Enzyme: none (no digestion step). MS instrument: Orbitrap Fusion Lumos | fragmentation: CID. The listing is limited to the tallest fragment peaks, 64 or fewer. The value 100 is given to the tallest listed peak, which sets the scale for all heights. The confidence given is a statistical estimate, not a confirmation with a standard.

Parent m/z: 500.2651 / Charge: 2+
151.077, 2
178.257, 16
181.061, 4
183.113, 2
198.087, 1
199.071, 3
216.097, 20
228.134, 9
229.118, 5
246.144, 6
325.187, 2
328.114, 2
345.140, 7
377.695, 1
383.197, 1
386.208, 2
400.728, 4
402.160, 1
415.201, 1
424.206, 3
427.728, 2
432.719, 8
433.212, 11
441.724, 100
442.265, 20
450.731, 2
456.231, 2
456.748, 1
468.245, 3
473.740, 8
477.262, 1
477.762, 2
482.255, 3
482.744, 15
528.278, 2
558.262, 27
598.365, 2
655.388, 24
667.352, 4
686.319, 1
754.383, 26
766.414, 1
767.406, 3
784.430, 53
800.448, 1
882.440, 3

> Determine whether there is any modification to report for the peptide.
No, nothing to report.

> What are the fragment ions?
198.087: b2-18, 199.071: b2-17, 216.097: b2, 228.134: y2-18, 229.118: y2-17, 246.144: y2, 325.187: PVQ internal, 328.114: b3-17, 345.140: b3, 377.695: b7^2, 402.160: b4, 432.719: b8-18^2, 433.212: b8-17^2, 441.724: b8^2, 442.265: y4, 456.748: y8^2, 558.262: b5, 598.365: y5, 655.388: y6, 754.383: b7, 766.414: y7-18, 767.406: y7-17, 784.430: y7, 882.440: b8

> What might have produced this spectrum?
SQEGRPVQV
Est. probability: 0.99
Competing matches: n/a

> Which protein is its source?
COP9 signalosome complex subunit 6 (COPS6, Q7L5N1), residues 60 to 68.

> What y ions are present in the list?
y2, y4, y5, y6, y7 and y8.